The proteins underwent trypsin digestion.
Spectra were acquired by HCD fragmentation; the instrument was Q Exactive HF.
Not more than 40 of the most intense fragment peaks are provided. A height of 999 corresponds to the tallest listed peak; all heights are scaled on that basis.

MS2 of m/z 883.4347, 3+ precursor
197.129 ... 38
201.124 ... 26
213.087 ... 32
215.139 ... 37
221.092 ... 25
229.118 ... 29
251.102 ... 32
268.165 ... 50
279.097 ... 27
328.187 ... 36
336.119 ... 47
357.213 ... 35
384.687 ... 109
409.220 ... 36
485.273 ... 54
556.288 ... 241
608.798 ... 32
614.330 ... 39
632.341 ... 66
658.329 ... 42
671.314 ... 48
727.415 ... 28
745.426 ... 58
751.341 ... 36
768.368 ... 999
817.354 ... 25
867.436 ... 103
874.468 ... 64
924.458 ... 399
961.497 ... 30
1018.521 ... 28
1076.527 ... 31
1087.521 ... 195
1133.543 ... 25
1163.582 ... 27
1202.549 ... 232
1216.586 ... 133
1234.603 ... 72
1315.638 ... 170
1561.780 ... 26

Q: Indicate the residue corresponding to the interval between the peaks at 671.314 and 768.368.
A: The separation is 97.054, consistent with proline (P) at residue mass 97.053.

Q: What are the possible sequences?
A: LTAAQFLESDGTVLDYGVPDFSFR
Conf.: confident, 99%
Alternatives: n/a

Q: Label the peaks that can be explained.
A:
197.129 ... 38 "b_2-18"
201.124 ... 26 "internal TV"
213.087 ... 32 "internal PD"
215.139 ... 37 "b_2"
221.092 ... 25 "internal YG"
229.118 ... 29 "internal LD"
251.102 ... 32 "internal DY-28"
268.165 ... 50 "b_3-18"
279.097 ... 27 "internal DY"
328.187 ... 36 "internal VLD"
336.119 ... 47 "internal DYG"
357.213 ... 35 "b_4"
384.687 ... 109 "y_6^2+"
409.220 ... 36 "y_3"
485.273 ... 54 "b_5"
556.288 ... 241 "y_4"
608.798 ... 32 "?"
614.330 ... 39 "b_6-18"
632.341 ... 66 "b_6"
658.329 ... 42 "?"
671.314 ... 48 "y_5"
727.415 ... 28 "b_7-18"
745.426 ... 58 "b_7"
751.341 ... 36 "y_6-17"
768.368 ... 999 "y_6"
817.354 ... 25 "?"
867.436 ... 103 "y_7"
874.468 ... 64 "b_8"
924.458 ... 399 "y_8"
961.497 ... 30 "b_9"
1018.521 ... 28 "?"
1076.527 ... 31 "b_10"
1087.521 ... 195 "y_9"
1133.543 ... 25 "b_11"
1163.582 ... 27 "?"
1202.549 ... 232 "y_10"
1216.586 ... 133 "b_12-18"
1234.603 ... 72 "b_12"
1315.638 ... 170 "y_11"
1561.780 ... 26 "b_15"